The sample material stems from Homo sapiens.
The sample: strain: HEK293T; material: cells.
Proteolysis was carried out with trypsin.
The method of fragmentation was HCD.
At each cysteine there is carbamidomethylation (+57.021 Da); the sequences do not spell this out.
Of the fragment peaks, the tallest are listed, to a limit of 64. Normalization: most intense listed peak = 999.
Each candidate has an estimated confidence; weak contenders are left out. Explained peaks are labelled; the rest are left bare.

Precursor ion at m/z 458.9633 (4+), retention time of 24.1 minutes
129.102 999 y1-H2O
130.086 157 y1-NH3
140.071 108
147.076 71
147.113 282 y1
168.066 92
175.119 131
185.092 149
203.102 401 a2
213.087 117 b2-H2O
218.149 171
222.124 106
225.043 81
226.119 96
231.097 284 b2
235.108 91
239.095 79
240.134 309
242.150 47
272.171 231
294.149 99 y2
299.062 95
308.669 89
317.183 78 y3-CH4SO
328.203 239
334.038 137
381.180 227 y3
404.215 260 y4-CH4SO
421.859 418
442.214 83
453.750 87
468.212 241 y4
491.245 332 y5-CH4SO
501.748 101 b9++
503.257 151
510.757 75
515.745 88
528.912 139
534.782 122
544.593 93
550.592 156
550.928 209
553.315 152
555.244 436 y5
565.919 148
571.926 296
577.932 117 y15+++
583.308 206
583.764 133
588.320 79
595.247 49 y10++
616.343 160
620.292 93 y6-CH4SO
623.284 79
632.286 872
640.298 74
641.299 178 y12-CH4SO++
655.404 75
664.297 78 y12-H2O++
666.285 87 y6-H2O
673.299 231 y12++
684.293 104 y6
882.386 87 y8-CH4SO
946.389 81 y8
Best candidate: TEEKGVDKDFESSSM(+15.99)K
Probability correct: 99%
Modifications: oxidation on M15
Chemical formula: C75H121N19O32S
Monoisotopic mass: 1831.8146 Da
Mass error: +5.2 ppm
Backbone bonds with an ion: 12 of 15
Organism: Homo sapiens